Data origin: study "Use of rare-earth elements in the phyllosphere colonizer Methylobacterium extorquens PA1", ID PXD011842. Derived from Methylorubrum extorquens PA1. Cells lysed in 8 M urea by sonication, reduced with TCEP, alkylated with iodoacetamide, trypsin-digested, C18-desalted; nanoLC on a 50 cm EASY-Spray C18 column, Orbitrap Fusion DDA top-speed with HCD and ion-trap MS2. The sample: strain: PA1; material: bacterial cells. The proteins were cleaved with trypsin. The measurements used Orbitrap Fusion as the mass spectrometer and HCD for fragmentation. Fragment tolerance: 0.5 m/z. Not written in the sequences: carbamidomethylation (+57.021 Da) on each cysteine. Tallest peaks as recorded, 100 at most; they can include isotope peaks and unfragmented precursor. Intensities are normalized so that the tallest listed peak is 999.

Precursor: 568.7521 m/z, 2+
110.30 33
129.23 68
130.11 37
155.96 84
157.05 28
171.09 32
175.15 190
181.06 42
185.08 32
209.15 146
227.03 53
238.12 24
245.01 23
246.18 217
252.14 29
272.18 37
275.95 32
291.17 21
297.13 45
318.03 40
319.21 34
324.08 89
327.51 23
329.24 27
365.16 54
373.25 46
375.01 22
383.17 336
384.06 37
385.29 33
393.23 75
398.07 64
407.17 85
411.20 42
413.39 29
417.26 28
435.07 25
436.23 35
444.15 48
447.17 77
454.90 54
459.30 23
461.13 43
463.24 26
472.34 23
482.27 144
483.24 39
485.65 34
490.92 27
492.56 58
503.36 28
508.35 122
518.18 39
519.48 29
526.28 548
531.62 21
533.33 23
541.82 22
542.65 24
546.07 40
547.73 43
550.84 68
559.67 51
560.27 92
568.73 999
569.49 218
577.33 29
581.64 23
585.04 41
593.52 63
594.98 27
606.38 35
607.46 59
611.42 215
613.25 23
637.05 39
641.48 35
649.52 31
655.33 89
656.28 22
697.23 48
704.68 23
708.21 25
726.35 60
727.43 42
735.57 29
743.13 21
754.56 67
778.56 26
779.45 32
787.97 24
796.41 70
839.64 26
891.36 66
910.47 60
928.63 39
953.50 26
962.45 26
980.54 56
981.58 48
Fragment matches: 175.15 = y1, 246.18 = y2, 383.17 = y3, 482.27 = y4, 611.42 = y5, 726.35 = y6, 407.17 = y7(2+), 209.15 = b2, 324.08 = b3, 411.20 = b4, 526.28 = b5, 655.33 = b6, 754.56 = b7, 891.36 = b8, 962.45 = b9, 365.16 = y3-H2O, 796.41 = y7-NH3, 910.47 = y8-H2O, 393.23 = b4-H2O, 508.35 = b5-H2O, 181.06 = a2, 559.67 = precursor-H2O(2+), 384.06 = y3 M+1, 483.24 = y4 M+1, 656.28 = b6 M+1
Proposed peptide: [Gln->pyro-Glu]-QPDSDEVHAR
Posterior probability: 99%
Molecular formula: C46H69N15O19 | Calculated mass: 1135.4894 Da | Precursor mass error: +0.2 ppm | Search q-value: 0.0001 | Residues the ladder does not order: Q1-P2